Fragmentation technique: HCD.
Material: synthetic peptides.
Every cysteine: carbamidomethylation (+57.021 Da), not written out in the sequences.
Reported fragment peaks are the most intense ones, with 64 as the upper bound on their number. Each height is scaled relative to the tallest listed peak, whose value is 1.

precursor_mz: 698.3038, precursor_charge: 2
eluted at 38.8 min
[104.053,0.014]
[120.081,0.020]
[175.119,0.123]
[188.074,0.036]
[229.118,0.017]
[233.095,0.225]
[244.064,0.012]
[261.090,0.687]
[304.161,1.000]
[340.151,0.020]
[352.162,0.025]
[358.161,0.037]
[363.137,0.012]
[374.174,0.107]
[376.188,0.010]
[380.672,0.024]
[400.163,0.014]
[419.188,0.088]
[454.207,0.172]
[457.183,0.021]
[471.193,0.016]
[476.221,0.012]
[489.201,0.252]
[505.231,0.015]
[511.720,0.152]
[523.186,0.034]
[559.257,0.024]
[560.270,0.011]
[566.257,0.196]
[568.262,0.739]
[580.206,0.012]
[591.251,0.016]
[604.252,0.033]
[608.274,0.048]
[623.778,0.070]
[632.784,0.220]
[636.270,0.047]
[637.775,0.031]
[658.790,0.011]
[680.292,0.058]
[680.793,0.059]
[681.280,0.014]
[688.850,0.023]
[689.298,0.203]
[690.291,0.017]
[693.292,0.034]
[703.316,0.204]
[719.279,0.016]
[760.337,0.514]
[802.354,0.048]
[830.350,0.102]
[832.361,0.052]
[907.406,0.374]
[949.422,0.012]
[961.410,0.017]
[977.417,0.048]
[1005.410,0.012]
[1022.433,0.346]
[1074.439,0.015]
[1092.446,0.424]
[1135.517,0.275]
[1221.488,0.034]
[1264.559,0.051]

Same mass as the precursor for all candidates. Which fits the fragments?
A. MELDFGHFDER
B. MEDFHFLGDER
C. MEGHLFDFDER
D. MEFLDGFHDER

Option: A; peptide: MELDFGHFDER.

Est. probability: 99%
Identified fragments:
104.05 → imm(M)
120.08 → imm(F)
175.12 → y1
229.12 → int. LD
233.10 → a2
261.09 → b2
304.16 → y2
340.15 → int. ELD-18
352.16 → y5^2
358.16 → int. ELD
374.17 → b3
376.19 → int. LDF
380.67 → y6^2
400.16 → int. HFD
419.19 → y3
454.21 → y7^2
457.18 → int. DFGH
471.19 → b4-18
489.20 → b4
505.23 → int. ELDF
511.72 → y8^2
559.26 → y9-18^2
566.26 → y4
568.26 → y9^2
608.27 → a5
623.78 → y10-18^2
632.78 → y10^2
636.27 → b5
689.30 → p-18^2
693.29 → b6
703.32 → y5
760.34 → y6
802.35 → a7
830.35 → b7
907.41 → y7
949.42 → a8
977.42 → b8
1005.41 → y8-17
1022.43 → y8
1074.44 → b9-18
1092.45 → b9
1135.52 → y9
1221.49 → b10
1264.56 → y10